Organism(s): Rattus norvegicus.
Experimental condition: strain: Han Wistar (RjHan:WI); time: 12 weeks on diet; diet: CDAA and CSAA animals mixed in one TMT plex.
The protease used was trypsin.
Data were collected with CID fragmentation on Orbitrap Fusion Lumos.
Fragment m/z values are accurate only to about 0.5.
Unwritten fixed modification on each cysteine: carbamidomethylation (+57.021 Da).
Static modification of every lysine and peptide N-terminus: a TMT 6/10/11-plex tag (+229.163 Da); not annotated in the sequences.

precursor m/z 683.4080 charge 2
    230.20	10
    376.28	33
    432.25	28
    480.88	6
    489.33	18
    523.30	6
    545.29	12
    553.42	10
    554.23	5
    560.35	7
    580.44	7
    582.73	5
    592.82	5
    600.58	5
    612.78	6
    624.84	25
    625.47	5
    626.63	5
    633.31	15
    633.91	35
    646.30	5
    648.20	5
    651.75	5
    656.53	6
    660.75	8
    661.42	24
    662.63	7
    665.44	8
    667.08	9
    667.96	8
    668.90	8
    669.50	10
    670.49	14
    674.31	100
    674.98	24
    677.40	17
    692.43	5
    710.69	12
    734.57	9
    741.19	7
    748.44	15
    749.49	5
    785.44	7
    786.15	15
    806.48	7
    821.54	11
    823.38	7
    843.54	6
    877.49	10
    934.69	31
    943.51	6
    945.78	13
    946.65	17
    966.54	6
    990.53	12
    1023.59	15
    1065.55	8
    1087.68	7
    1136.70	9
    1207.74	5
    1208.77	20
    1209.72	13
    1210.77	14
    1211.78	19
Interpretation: SDLFNALK (near certain, 99%)
PTMs: only the fixed ones; Error: -4.0 ppm; Explained intensity: 22%; Bonds covered: 6 of 7; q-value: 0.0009; Observed mass: 1364.801 Da
Fragment assignments: 376.28 y1; 432.25 b2; 489.33 y2; 545.29 b3; 560.35 y3; 692.43 b4; 806.48 b5; 821.54 y5; 877.49 b6; 934.69 y6; 990.53 b7